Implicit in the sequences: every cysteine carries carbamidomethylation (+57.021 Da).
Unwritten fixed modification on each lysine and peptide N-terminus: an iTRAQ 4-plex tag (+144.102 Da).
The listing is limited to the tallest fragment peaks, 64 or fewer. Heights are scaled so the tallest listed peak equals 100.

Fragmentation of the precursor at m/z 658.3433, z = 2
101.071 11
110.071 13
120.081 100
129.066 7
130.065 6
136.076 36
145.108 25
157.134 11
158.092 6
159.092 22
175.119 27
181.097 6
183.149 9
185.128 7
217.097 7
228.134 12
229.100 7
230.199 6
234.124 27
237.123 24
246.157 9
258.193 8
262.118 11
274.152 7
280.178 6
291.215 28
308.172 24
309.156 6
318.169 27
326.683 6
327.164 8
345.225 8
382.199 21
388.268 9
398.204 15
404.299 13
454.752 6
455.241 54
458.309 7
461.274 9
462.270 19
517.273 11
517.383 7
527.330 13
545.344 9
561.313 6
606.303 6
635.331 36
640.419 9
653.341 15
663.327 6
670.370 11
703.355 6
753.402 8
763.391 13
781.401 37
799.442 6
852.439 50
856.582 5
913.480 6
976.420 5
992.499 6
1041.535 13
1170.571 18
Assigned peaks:
- 101.071: immonium Q
- 120.081: immonium F
- 136.076: immonium Y
- 145.108: cleaved tag
- 157.134: int AL-CO
- 185.128: int AL
- 228.134: int LN
- 234.124: int NF-CO
- 237.123: y(2)
- 262.118: int NF
- 280.178: a(1)
- 308.172: b(1)
- 309.156: int PTQ-H2O
- 327.164: int PTQ
- 398.204: int PTQA
- 455.241: b(2)
- 635.331: b(4)-H2O
- 653.341: b(4)
- 753.402: a(5)
- 763.391: b(5)-H2O
- 781.401: b(5)
- 852.439: b(6)
Top hit: YFPTQALNFA [near certain, 99%]
Chemical formula: C61[13C]3H90N13[15N]O16
Mass error: -0.7 ppm
Share of listed intensity explained: 55%
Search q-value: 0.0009
Measured neutral mass: 1314.672 Da
Termini: one end was not made by the enzyme
Order not shown by the fragments: P3-T4, L7-N8, F9-A10

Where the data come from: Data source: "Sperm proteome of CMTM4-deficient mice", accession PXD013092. This sample is of Mus musculus origin. The sample: material: sperm; itraq mix: Cmtm4 knockout and wild type. Proteins were digested with trypsin. Note that the instrument was Q Exactive.